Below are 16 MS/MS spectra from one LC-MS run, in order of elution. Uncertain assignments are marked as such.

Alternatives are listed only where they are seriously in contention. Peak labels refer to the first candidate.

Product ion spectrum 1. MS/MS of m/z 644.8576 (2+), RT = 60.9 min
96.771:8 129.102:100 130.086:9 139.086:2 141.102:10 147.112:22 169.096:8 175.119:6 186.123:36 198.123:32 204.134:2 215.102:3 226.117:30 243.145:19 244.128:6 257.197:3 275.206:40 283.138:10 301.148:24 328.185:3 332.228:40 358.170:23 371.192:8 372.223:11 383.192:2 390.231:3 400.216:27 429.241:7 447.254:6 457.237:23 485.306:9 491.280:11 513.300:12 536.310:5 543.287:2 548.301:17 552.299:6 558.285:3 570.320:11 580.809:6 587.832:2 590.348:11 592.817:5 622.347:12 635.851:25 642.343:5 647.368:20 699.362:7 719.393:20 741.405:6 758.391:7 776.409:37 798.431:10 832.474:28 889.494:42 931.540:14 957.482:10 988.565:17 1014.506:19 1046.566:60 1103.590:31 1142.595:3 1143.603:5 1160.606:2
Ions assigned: [(129.10, "y1-H2O"), (889.49, "y7"), (275.21, "y2"), (776.41, "y6"), (186.12, "b2"), (1103.59, "y9"), (400.22, "b4"), (635.85, "prec-H2O++"), (301.15, "b3"), (147.11, "y1"), (647.37, "y5"), (1014.51, "b9"), (988.57, "y8"), (548.30, "y4"), (513.30, "b5"), (372.22, "a4"), (283.14, "b3-H2O"), (485.31, "a5"), (130.09, "y1-NH3"), (169.10, "b2-NH3"), (429.24, "y3-H2O"), (447.25, "y3"), (741.41, "b7"), (552.30, "y9++"), (244.13, "int. KD"), (642.34, "b6"), (1142.60, "b10"), (328.19, "int. DVI"), (257.20, "y2-H2O"), (215.10, "int. DV"), (543.29, "y9-H2O++"), (383.19, "b4-NH3")]
Interpretation: GKDVIEVTD[Carbamidomethyl]KK (0.40); else GKDVIE[Carbamidomethyl]VTDKK (0.25); else GKDVIEVTDK[Carbamidomethyl]K (0.10)
These differ only in where the modification sits.
Precursor neutral mass: 1287.701 Da

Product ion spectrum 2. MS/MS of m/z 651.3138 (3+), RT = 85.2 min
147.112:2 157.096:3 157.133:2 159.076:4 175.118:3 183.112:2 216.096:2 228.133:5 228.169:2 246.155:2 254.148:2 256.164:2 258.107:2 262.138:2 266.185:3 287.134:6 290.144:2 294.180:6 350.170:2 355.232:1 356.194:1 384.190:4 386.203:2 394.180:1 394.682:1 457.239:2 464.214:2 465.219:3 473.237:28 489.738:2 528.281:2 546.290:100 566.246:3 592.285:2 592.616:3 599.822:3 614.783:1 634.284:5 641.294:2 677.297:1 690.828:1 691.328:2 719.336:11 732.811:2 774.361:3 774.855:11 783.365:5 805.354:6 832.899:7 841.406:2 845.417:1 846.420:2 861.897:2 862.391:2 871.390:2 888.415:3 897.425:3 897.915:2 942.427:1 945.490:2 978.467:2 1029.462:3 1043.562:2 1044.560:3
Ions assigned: [(774.86, "y14-NH3++"), (719.34, "y13++"), (832.90, "y15++"), (287.13, "b3"), (783.37, "y14++"), (634.28, "y11++"), (159.08, "b2"), (774.36, "y14-H2O++"), (888.42, "y16-NH3++"), (175.12, "y1"), (641.29, "y5"), (246.16, "y2"), (691.33, "y12++ isotope"), (841.41, "y7"), (386.20, "b4"), (489.74, "y8++"), (978.47, "y8"), (356.19, "int. QVQ"), (690.83, "y12++")]
Interpretation: SAQVQGLSSDHSLHEEAR as its M+1 isotope (0.99)
Elemental formula: C79H127N27O31
Bonds covered: 11 of 17
Precursor neutral mass: 1950.920 Da (M+1 peak)

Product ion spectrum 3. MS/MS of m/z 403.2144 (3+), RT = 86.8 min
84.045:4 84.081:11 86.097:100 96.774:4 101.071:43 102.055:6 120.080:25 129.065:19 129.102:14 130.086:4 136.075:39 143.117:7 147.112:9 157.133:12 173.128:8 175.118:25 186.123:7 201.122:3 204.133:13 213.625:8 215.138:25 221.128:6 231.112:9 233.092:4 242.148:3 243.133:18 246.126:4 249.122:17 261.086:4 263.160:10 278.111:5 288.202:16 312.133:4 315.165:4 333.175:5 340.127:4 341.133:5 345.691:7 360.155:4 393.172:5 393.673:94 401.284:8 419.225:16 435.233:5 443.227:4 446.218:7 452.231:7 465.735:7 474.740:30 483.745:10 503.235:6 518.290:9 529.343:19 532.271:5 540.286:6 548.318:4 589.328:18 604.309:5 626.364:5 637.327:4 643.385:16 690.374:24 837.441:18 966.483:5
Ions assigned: [(86.10, "immonium L/I"), (101.07, "a2"), (474.74, "y8-H2O++"), (120.08, "immonium F"), (215.14, "int. IE-CO"), (690.37, "y6"), (129.07, "b2"), (243.13, "int. IE"), (837.44, "y7"), (589.33, "y5"), (249.12, "int. FT"), (419.23, "y7++"), (129.10, "y1-H2O"), (204.13, "y2"), (84.08, "immonium K-NH3"), (483.75, "y8++"), (518.29, "y4"), (147.11, "y1"), (231.11, "int. FT-H2O"), (345.69, "y6++"), (186.12, "y2-H2O"), (540.29, "y9++"), (102.06, "immonium E"), (221.13, "int. FT-CO"), (333.18, "y3"), (966.48, "y8"), (130.09, "y1-NH3"), (84.05, "immonium E-H2O"), (315.17, "y3-H2O"), (242.15, "b3")]
Interpretation: GAIEFTAK[Carbamidomethyl]EGK (0.75)
Precursor neutral mass: 1206.621 Da

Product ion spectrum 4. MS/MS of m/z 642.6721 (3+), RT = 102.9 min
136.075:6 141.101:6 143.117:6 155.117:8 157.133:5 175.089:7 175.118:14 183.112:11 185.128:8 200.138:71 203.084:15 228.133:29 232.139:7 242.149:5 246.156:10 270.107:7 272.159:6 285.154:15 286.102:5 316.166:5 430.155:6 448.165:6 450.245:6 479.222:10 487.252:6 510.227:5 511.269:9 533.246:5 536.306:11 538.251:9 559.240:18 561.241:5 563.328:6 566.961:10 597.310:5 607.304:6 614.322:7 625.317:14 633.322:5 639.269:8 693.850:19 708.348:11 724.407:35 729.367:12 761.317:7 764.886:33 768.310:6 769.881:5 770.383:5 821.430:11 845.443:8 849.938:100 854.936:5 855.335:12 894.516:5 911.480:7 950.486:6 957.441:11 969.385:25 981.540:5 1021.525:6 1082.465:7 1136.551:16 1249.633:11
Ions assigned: [(849.94, "y16++"), (200.14, "a2"), (764.89, "y14++"), (228.13, "b2"), (693.85, "y12++"), (1136.55, "y10"), (285.15, "b3"), (175.12, "y1"), (625.32, "y11++"), (729.37, "y13++"), (708.35, "y6"), (1249.63, "y11"), (821.43, "y15++"), (566.96, "y16+++"), (511.27, "y9++"), (185.13, "int. IA"), (607.30, "y5"), (950.49, "y8"), (1021.53, "y9"), (157.13, "int. IA-CO"), (242.15, "int. GIA")]
Interpretation: NIGIAAHIDAGK[Carbamidomethyl]TTTTER (0.75)
Precursor neutral mass: 1924.994 Da

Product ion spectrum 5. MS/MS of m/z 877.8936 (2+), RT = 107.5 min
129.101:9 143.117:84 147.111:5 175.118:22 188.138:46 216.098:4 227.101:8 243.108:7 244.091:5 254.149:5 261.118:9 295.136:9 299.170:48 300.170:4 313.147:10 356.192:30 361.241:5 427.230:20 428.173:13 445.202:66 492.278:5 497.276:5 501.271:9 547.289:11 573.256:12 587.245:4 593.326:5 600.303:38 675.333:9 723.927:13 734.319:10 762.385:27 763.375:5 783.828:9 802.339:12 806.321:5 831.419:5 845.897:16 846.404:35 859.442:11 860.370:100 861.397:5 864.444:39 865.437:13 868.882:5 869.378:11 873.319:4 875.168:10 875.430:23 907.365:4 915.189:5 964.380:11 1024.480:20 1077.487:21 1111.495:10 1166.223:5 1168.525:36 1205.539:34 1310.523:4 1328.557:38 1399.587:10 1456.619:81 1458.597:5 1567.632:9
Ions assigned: [(143.12, "a1"), (1456.62, "y14"), (299.17, "b2"), (864.44, "y8"), (1328.56, "y12"), (1168.53, "y11"), (356.19, "b3"), (427.23, "b4"), (1024.48, "y9"), (869.38, "prec-NH3++"), (1111.50, "y10"), (1399.59, "y13"), (129.10, "y1-H2O"), (1567.63, "y15-NH3"), (783.83, "y15-H2O++"), (868.88, "prec-H2O++"), (147.11, "y1"), (593.33, "y5"), (492.28, "y4"), (361.24, "y3"), (587.25, "b5"), (1310.52, "y12-H2O"), (873.32, "b8-H2O")]
Interpretation: [Carbamidomethyl]-LQGAC[Carbamidomethyl]GSC[Carbamidomethyl]PSSTMTLK (0.70)
Precursor neutral mass: 1753.773 Da

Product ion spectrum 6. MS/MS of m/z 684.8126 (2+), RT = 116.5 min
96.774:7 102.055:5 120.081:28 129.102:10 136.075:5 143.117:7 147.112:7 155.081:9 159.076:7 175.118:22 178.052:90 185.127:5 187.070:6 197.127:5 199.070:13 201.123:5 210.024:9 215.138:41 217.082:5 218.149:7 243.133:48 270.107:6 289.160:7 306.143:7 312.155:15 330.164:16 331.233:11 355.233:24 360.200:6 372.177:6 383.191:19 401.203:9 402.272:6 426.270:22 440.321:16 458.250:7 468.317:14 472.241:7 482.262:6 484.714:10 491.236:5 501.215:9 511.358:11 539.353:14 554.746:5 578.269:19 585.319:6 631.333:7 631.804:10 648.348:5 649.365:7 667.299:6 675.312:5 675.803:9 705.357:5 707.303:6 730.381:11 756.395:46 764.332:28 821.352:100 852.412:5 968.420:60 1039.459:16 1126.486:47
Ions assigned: [(821.35, "y8"), (968.42, "y9"), (243.13, "b2"), (1126.49, "y11"), (215.14, "a2"), (120.08, "immonium F"), (764.33, "y7"), (175.12, "y1"), (383.19, "b4-H2O"), (578.27, "y5"), (330.16, "b3"), (1039.46, "y10"), (312.16, "b3-H2O"), (199.07, "int. ES-H2O"), (484.71, "y9++"), (401.20, "b4"), (675.80, "prec-H2O++"), (306.14, "int. SAF"), (289.16, "y2"), (159.08, "int. SA"), (187.07, "int. GE"), (360.20, "y3"), (554.75, "y11-H2O++"), (102.06, "immonium E"), (491.24, "y4"), (217.08, "int. ES")]
Interpretation: LESAFGGESMANR (0.99)
Elemental formula: C56H89N17O21S
Bonds covered: 10 of 12
Precursor neutral mass: 1367.611 Da

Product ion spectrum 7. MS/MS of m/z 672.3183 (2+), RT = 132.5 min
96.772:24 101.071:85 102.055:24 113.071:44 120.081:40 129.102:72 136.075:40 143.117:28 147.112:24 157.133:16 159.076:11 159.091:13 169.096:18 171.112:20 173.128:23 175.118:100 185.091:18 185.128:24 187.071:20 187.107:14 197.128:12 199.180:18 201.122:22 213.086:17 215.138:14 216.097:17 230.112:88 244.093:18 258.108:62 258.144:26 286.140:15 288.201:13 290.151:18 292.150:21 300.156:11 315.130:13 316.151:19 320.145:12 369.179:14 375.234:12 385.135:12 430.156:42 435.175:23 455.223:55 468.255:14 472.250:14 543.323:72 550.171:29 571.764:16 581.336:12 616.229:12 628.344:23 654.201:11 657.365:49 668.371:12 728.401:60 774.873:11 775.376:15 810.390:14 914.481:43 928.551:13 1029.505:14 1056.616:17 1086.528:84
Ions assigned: [(175.12, "y1"), (230.11, "a2"), (101.07, "a1"), (1086.53, "y10"), (543.32, "y5"), (258.11, "b2"), (728.40, "y7"), (657.37, "y6"), (914.48, "y8"), (430.16, "b4"), (102.06, "immonium E"), (173.13, "int. SI-CO"), (201.12, "int. SI"), (187.07, "int. EG"), (169.10, "int. PA"), (1029.51, "y9"), (315.13, "b3"), (288.20, "y2"), (159.09, "immonium W"), (375.23, "y3"), (616.23, "b5"), (159.08, "int. AS")]
Interpretation: [Carbamidomethyl]-AEGDWANPASIR (0.70); else AE[Carbamidomethyl]GDWANPASIR (0.05)
These differ only in where the modification sits.
Precursor neutral mass: 1342.622 Da

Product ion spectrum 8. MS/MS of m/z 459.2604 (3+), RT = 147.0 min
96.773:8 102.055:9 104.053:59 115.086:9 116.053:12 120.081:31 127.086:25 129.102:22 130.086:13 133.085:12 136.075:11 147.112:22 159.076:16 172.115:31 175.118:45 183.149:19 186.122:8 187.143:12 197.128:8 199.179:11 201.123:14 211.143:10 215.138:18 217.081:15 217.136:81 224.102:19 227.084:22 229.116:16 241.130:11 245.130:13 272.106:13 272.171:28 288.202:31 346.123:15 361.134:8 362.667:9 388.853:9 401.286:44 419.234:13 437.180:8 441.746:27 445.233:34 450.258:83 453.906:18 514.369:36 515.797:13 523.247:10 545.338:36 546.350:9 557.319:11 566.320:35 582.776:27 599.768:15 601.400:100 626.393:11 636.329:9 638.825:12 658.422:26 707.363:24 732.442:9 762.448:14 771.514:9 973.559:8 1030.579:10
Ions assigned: [(217.14, "a2"), (104.05, "immonium M"), (545.34, "y4"), (566.32, "y10++"), (658.42, "y5"), (129.10, "y1-H2O"), (147.11, "y1"), (245.13, "b2"), (130.09, "y1-NH3"), (515.80, "y9++"), (557.32, "y10-H2O++"), (1030.58, "y9"), (771.51, "y6"), (361.13, "int. TGSD"), (973.56, "y8")]
Interpretation: MLTGSDLLNK[Carbamidomethyl]VK (0.70)
Precursor neutral mass: 1374.759 Da

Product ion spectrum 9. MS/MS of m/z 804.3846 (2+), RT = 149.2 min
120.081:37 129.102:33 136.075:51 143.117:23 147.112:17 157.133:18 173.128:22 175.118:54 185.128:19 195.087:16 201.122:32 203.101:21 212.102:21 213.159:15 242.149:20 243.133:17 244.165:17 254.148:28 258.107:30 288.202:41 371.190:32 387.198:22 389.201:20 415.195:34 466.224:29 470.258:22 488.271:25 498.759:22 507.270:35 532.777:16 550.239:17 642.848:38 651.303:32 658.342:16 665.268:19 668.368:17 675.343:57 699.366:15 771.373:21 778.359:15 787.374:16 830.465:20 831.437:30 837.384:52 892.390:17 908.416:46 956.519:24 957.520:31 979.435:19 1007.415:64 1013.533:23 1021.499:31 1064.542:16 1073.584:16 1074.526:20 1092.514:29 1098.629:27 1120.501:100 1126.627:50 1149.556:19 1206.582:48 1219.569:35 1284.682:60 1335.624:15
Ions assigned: [(1120.50, "y9"), (1007.42, "y8"), (175.12, "y1"), (1219.57, "y10"), (371.19, "b4-H2O"), (258.11, "b3-H2O"), (488.27, "b5"), (470.26, "b5-H2O"), (389.20, "b4"), (665.27, "y5"), (892.39, "y7"), (550.24, "y4")]
Interpretation: TSSLVIS[Formyl]NLDNTC[Carbamidomethyl]R (0.90)
Elemental formula: C64H110N20O26S
Bonds covered: 7 of 13
Precursor neutral mass: 1606.755 Da

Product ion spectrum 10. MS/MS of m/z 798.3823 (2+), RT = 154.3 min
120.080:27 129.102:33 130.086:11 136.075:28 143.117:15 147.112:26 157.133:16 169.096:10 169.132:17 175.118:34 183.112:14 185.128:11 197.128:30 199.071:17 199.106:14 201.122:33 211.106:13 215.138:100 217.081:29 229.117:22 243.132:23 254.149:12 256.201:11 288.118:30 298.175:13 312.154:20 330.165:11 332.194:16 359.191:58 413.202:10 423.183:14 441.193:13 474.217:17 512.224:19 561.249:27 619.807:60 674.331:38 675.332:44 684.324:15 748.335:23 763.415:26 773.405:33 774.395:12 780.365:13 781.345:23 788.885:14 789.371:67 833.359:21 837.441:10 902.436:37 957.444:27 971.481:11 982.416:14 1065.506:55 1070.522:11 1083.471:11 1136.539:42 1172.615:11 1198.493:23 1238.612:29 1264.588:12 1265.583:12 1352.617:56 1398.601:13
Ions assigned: [(215.14, "a2"), (359.19, "y3"), (1352.62, "y12"), (1065.51, "y9"), (675.33, "y6 isotope"), (1136.54, "y10"), (674.33, "y6"), (902.44, "y8"), (129.10, "y1-H2O"), (773.41, "y7"), (201.12, "int. IS"), (288.12, "int. SEA"), (217.08, "int. SE"), (136.08, "immonium Y"), (561.25, "y5"), (147.11, "y1"), (243.13, "b2"), (229.12, "int. EV"), (312.15, "b3-H2O"), (199.07, "int. SE-H2O"), (474.22, "y4"), (183.11, "int. IS-H2O"), (441.19, "b4-H2O"), (211.11, "int. EV-H2O"), (1265.58, "y11"), (130.09, "y1-NH3"), (330.17, "b3"), (413.20, "int. LSDP")]
Interpretation: EISEAYEVLSDPDK as its M+1 isotope (0.99)
Elemental formula: C69H107N15O28
Bonds covered: 11 of 13
Precursor neutral mass: 1594.750 Da (M+1 peak)

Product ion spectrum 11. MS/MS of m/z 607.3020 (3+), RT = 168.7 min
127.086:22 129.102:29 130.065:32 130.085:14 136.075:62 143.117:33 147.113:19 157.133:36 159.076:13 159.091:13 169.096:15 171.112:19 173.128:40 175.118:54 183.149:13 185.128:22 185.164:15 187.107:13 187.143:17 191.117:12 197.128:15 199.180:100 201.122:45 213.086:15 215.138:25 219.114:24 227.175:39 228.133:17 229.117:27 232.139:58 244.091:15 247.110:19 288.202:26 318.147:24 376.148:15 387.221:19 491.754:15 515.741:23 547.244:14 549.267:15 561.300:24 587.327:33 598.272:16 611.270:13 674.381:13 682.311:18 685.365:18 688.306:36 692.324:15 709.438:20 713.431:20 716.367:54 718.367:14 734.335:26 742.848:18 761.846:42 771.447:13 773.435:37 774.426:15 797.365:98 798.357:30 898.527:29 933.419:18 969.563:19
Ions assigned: [(199.18, "a2"), (797.37, "y13++"), (136.08, "immonium Y"), (232.14, "y2"), (175.12, "y1"), (761.85, "y12++"), (227.18, "b2"), (688.31, "y11++"), (561.30, "y5"), (598.27, "y10-NH3++"), (549.27, "y9++"), (491.75, "y8++"), (674.38, "y6")]
Interpretation: LIAFYDDNH[Carbamidomethyl]ITIDGR (0.70)
Precursor neutral mass: 1818.884 Da

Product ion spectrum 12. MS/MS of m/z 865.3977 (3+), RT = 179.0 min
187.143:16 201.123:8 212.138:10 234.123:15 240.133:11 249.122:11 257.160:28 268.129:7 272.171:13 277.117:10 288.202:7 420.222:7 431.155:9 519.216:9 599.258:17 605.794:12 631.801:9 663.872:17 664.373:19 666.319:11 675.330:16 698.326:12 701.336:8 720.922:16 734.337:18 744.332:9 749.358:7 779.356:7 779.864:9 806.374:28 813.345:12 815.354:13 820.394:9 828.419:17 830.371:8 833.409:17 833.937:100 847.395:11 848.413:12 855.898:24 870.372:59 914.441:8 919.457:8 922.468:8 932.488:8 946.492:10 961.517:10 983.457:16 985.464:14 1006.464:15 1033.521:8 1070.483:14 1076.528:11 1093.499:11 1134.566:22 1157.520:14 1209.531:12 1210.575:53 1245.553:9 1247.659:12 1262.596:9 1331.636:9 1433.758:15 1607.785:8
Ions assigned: [(870.37, "y7"), (806.37, "y7-CH4SO"), (599.26, "y4"), (983.46, "y8"), (1070.48, "y9"), (1157.52, "y10"), (698.33, "y5"), (813.35, "y6"), (240.13, "b2-H2O"), (919.46, "y8-CH4SO"), (749.36, "y6-CH4SO")]
Interpretation: AK[Carboxymethyl]PAEFFLDADSSSSLGDVNYM[Oxidation]R (0.35)
Precursor neutral mass: 2593.171 Da

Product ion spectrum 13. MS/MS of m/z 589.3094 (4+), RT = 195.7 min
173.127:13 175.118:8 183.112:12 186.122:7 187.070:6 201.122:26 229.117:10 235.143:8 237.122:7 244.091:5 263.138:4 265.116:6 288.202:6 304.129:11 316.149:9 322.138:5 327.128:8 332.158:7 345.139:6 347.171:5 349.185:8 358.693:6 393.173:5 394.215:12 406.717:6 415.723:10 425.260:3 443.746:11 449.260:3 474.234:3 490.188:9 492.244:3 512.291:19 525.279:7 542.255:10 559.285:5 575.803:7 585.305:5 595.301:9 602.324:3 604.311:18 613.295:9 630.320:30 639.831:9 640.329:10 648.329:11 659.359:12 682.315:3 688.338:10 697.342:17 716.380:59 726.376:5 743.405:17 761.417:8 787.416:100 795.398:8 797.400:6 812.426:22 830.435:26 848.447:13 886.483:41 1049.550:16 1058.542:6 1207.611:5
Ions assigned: [(787.42, "y7"), (716.38, "y6"), (886.48, "y8"), (630.32, "b5-H2O"), (830.44, "b7-H2O"), (201.12, "a2"), (512.29, "y4"), (604.31, "y11++"), (697.34, "y13++"), (743.41, "b6-H2O"), (1049.55, "y9"), (848.45, "b7"), (659.36, "y5"), (394.22, "y7++"), (304.13, "int. GTY-H2O"), (443.75, "y8++"), (648.33, "b5"), (640.33, "y12++ isotope"), (229.12, "b2"), (415.72, "b7-H2O++"), (688.34, "y13-H2O++"), (595.30, "y11-H2O++"), (316.15, "int. SID"), (639.83, "y12++"), (761.42, "b6"), (235.14, "int. VY-CO"), (175.12, "y1"), (349.19, "int. YK[Carbamidomethyl]"), (525.28, "y9++"), (575.80, "y10++"), (237.12, "int. TY-CO"), (288.20, "y2"), (358.69, "y6++"), (187.07, "int. DA"), (797.40, "y15++"), (265.12, "int. TY"), (345.14, "int. DAGT"), (1058.54, "b9-H2O"), (244.09, "int. DAG"), (559.29, "b4-H2O"), (322.14, "int. GTY"), (1207.61, "y11"), (393.17, "int. AGTY"), (263.14, "int. VY"), (425.26, "y3")]
Interpretation: EVYK[Carbamidomethyl]ALSIDAGTYVAGFSHLR (0.45); else [Carbamidomethyl]-EVYKALSIDAGTYVAGFSHLR (0.20)
These differ only in where the modification sits.
Precursor neutral mass: 2353.208 Da

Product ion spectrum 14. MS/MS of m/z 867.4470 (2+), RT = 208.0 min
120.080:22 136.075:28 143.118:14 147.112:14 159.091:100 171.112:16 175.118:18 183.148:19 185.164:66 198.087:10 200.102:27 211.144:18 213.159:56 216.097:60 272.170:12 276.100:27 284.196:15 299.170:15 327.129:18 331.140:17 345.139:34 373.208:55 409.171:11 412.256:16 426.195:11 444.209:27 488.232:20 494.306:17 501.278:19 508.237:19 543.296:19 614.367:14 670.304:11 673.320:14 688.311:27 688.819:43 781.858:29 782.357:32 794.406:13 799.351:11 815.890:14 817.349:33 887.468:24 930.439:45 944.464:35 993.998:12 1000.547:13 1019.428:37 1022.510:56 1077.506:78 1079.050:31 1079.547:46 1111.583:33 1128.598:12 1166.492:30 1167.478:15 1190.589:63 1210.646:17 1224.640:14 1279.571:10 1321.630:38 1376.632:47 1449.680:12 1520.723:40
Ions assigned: [(1077.51, "y9"), (185.16, "a2"), (1190.59, "y10"), (213.16, "b2"), (373.21, "y3"), (930.44, "y8"), (1520.72, "y13"), (1321.63, "y11"), (817.35, "y7"), (688.31, "y6"), (120.08, "immonium F"), (488.23, "y4"), (543.30, "b5"), (331.14, "int. AQM"), (412.26, "b4"), (284.20, "b3"), (299.17, "int. VAQ"), (147.11, "y1"), (1449.68, "y12"), (799.35, "y7-H2O"), (670.30, "y6-H2O")]
Interpretation: LVAQMLFLEAEDPEK as its M+1 isotope (0.65); else IVAQMLFLEAEDPEK as its M+1 isotope (0.35)
Mass alone cannot separate the I and L versions.
Precursor neutral mass: 1732.879 Da (M+1 peak)

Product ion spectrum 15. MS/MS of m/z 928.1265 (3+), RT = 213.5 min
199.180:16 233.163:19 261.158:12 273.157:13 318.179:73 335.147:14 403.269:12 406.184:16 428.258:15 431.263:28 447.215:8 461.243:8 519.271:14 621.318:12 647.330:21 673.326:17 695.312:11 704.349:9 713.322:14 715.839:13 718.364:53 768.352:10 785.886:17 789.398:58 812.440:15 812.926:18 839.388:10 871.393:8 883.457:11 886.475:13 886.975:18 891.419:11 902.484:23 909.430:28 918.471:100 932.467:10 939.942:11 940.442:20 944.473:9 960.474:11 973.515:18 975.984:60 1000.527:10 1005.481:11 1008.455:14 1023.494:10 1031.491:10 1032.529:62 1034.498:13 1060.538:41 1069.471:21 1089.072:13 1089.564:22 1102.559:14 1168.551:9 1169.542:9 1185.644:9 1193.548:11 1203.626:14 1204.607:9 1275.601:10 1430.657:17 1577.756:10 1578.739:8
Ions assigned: [(789.40, "y7"), (718.36, "y6"), (1060.54, "b9"), (902.48, "y8"), (647.33, "y5"), (940.44, "b17++ isotope"), (973.52, "y9"), (406.18, "y3"), (519.27, "y4"), (1102.56, "y10"), (335.15, "y2"), (715.84, "b13++"), (939.94, "b17++"), (1577.76, "b14"), (932.47, "b8"), (1023.49, "b19-NH3++")]
Interpretation: SVITRPDYQPSDAFTEALAAQLAC[Carbamidomethyl]R as its M+2 isotope (0.99)
Elemental formula: C120H190N34O40S
Bonds covered: 13 of 24
Precursor neutral mass: 2781.358 Da (M+2 peak)

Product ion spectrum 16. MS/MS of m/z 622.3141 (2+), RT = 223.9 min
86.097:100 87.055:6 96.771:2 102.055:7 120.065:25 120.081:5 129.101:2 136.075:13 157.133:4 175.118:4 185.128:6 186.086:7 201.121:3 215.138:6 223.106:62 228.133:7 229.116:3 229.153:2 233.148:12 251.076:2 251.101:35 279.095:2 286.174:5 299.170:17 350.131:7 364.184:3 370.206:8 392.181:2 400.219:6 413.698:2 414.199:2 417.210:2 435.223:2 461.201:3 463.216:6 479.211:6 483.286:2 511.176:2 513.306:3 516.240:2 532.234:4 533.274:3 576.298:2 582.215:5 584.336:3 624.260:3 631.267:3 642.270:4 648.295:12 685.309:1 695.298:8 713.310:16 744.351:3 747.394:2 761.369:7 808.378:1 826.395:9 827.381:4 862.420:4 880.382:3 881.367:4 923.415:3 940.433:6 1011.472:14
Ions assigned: [(86.10, "immonium L/I"), (223.11, "a2"), (251.10, "b2"), (120.07, "y1"), (299.17, "int. AIN"), (713.31, "b6"), (1011.47, "b9"), (136.08, "immonium Y"), (233.15, "y2"), (826.40, "b7"), (695.30, "b6-H2O"), (370.21, "int. AINA"), (228.13, "int. IN"), (102.06, "y1-H2O"), (350.13, "int. DYA"), (186.09, "int. NA"), (400.22, "y4-H2O"), (479.21, "b4"), (463.22, "int. IDYA"), (215.14, "y2-H2O"), (940.43, "b8"), (87.06, "immonium N"), (185.13, "int. AI"), (286.17, "y3-H2O"), (862.42, "y8-H2O"), (157.13, "int. AI-CO"), (642.27, "b5"), (364.18, "b3"), (201.12, "int. ID-CO"), (584.34, "y6-H2O"), (461.20, "b4-H2O"), (624.26, "b5-H2O"), (923.42, "b8-NH3"), (229.12, "int. ID"), (513.31, "y5-H2O"), (392.18, "int. YID"), (279.10, "int. DY"), (747.39, "y7-H2O"), (808.38, "b7-H2O")]
Interpretation: SYIDYAINALT (0.99)
Elemental formula: C57H86N12O19
Bonds covered: 9 of 10
Precursor neutral mass: 1242.614 Da

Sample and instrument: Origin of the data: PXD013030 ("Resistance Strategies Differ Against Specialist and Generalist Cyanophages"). Experimental condition: organism: Synechococcus; treatment: cyanophage infection. The protein sample was treated with trypsin for digestion. Which instrument and fragmentation? Q Exactive and HCD.